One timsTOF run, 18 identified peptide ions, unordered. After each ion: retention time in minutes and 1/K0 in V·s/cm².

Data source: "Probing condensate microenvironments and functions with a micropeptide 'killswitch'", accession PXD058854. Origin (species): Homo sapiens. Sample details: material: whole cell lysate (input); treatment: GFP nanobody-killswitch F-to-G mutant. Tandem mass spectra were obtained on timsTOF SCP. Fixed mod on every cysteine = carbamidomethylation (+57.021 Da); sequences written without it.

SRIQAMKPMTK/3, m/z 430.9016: 14.2 min, 1/K0 0.765
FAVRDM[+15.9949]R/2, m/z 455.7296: 17.7 min, 1/K0 0.813
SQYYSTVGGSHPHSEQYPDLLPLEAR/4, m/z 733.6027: 38.6 min, 1/K0 0.992
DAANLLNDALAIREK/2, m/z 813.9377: 44.0 min, 1/K0 1.107
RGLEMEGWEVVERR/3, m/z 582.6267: 34.4 min, 1/K0 0.871
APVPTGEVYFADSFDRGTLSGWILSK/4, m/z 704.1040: 56.6 min, 1/K0 0.958
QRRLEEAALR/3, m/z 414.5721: 13.8 min, 1/K0 0.776
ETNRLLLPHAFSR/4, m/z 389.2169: 31.4 min, 1/K0 0.754
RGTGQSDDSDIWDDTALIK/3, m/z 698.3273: 39.7 min, 1/K0 0.866
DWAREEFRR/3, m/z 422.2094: 19.5 min, 1/K0 0.722
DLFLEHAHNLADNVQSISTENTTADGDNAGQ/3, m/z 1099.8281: 42.3 min, 1/K0 1.071
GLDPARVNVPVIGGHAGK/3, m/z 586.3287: 32.5 min, 1/K0 0.920
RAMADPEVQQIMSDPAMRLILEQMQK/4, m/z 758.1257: 56.8 min, 1/K0 0.985
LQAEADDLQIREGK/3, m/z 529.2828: 23.4 min, 1/K0 0.812
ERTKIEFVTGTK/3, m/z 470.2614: 20.0 min, 1/K0 0.801
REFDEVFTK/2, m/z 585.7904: 25.8 min, 1/K0 0.890
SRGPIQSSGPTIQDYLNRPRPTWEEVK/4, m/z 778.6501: 37.3 min, 1/K0 0.985
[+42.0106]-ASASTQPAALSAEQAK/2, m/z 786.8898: 24.0 min, 1/K0 1.061